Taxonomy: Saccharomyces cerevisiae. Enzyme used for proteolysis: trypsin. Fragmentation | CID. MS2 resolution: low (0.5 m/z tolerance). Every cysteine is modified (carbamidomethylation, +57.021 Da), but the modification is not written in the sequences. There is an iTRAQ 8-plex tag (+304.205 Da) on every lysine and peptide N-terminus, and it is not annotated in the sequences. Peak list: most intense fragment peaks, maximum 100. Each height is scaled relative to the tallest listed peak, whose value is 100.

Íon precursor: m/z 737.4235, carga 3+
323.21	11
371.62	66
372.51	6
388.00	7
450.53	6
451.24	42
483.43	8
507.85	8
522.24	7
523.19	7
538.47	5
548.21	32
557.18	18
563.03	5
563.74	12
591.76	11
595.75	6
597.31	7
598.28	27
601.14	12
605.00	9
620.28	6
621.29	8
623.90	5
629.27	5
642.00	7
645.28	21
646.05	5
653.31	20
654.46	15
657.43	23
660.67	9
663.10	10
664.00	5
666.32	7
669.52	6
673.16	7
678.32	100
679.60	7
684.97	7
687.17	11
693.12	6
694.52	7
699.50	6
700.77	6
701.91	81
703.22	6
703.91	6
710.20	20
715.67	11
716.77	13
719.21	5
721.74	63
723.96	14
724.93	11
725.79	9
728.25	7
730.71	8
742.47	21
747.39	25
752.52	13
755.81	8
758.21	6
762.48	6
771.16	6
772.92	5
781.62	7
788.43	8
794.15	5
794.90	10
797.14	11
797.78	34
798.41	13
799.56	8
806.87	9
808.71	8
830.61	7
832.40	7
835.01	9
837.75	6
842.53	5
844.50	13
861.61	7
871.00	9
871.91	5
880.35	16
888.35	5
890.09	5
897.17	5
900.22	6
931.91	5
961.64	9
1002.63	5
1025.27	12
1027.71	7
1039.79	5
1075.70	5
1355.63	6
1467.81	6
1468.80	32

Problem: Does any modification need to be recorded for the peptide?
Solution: No, nothing to report.

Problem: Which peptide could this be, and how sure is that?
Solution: ESIISTGSEFLPPPK (99%)

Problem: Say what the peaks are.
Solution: 323.21 y3++ | 371.62 y4++ | 451.24 y1 | 548.21 y2 | 605.00 b9++ | 645.28 y3 | 678.32 b10++ | 742.47 y4 | 747.39 b4 | 1002.63 y6 | 1355.63 b10 | 1468.80 b11